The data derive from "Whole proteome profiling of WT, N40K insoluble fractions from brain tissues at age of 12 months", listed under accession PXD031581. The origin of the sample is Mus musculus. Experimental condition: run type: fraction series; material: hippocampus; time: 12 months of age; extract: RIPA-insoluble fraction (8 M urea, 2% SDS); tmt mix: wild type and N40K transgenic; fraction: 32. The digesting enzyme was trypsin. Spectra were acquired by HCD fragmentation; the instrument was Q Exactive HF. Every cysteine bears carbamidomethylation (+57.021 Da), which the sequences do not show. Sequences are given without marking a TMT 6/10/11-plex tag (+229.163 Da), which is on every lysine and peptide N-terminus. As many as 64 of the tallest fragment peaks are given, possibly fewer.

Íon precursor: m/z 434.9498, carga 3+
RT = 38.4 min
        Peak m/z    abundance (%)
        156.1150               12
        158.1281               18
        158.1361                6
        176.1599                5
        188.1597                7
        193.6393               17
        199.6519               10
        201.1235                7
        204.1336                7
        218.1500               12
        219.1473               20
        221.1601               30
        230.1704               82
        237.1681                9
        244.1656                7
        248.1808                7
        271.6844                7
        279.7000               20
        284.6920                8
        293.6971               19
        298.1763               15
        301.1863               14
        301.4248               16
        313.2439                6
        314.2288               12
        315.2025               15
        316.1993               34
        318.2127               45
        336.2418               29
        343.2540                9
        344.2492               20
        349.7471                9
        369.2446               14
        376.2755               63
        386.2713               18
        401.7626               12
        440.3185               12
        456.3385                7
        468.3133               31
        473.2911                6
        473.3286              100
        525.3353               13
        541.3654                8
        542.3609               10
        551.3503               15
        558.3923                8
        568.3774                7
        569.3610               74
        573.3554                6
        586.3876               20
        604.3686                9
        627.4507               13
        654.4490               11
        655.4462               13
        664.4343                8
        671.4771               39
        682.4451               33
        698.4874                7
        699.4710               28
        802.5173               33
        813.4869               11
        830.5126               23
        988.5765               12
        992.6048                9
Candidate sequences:
* RVTIMPK, 0.95
Modified residues: only the fixed ones | Theoretical neutral mass: 1301.8259 Da | Precursor error: +1.3 ppm | Intensity explained: 52%
Assigned peaks:
376.2755 y1 +K
473.3286 y2 +P
237.1681 y2^2
604.3686 y3 +M
386.2713 b1 +R
193.6393 b1^2
586.3876 b3 +VT
293.6971 b3^2
699.4710 b4 +I
830.5126 b5 +M
468.3133 b2-NH3
568.3774 b3-H2O
569.3610 b3-NH3
284.6920 b3-H2O^2
682.4451 b4-NH3
813.4869 b5-NH3
558.3923 a3
671.4771 a4
802.5173 a5
230.1704 cleaved tag